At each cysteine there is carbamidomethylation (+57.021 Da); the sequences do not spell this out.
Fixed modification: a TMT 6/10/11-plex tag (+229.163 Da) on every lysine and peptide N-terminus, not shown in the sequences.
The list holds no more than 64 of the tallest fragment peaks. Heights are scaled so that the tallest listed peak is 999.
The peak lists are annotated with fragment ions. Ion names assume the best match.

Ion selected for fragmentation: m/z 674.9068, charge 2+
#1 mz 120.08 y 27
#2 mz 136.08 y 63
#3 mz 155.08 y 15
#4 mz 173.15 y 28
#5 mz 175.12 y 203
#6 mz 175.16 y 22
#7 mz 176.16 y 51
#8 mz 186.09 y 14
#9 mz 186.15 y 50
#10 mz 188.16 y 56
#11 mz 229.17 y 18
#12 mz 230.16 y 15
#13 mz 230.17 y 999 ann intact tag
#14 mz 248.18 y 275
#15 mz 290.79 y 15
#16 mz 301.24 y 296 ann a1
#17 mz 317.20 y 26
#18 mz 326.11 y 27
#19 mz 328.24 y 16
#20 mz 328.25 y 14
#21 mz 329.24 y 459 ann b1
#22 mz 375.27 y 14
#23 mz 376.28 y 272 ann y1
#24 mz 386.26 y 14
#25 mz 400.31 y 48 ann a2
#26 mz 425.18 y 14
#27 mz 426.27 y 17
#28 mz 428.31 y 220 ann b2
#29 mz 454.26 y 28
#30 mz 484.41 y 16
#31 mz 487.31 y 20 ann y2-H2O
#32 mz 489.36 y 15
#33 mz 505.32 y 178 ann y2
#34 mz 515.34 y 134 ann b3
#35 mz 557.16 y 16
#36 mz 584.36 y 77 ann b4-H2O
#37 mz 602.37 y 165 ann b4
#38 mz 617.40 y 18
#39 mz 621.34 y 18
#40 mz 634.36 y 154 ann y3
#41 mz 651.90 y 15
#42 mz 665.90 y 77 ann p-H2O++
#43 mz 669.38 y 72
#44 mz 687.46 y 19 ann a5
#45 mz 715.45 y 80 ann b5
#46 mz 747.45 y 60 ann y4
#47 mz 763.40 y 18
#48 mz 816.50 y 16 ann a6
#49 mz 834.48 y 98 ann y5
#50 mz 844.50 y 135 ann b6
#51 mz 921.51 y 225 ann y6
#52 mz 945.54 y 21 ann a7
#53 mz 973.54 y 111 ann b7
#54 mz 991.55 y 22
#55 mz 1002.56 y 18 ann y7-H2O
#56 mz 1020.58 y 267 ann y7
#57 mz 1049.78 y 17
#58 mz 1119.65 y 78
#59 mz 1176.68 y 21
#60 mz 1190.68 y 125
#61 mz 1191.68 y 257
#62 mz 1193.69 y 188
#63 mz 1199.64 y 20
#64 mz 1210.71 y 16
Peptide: VVSSIEQ(deam)K (prob. 99%)
Formula: C54[13C]8H107N11[15N]2O19; Theoretical neutral mass: 1347.8015 Da; Mass error: -1.8 ppm; Matched intensity: 68%; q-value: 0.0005; Protein match: 14-3-3 protein zeta/delta (YWHAZ, P63104); Neutral mass: 1347.799 Da; Order taken from the database: none

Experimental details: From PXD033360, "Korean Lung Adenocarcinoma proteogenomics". Species: Homo sapiens. The sample: material: lung tissue; clinical group: never-smoker lung adenocarcinoma without EGFR or ALK alteration; extract: tryptic peptides, high-pH reversed-phase fraction, global proteome; fraction: 16. Protein digestion was performed with trypsin. Spectra were acquired by HCD fragmentation; the instrument was Q Exactive.